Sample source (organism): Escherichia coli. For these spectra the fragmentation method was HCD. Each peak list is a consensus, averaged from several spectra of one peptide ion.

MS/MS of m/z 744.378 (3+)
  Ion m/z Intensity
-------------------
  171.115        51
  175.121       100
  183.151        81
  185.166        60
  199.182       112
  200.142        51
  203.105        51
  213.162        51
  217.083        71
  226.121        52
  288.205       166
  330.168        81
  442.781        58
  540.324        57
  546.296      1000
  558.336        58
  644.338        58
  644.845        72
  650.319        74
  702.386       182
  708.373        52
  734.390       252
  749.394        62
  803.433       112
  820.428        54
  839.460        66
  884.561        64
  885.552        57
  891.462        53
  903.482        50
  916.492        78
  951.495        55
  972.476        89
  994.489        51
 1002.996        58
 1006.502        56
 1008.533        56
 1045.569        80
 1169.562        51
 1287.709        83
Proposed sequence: TDLALDEWNKEITPSTELR - 99%
Modified residues: none | Elemental formula: C97H155N25O35 | Share of listed intensity explained: 27% | Order not fixed by the main ion series: T1-D2, A4-W8, N9-K10, E11-I12, P14-E17
Peak annotations: 175.121 y1, 217.083 b2, 288.205 y2, 330.168 b3, 702.386 y6, 803.433 y7, 951.495 y16++, 972.476 b17++, 1045.569 y9, 1169.562 b10-NH3, 1287.709 y11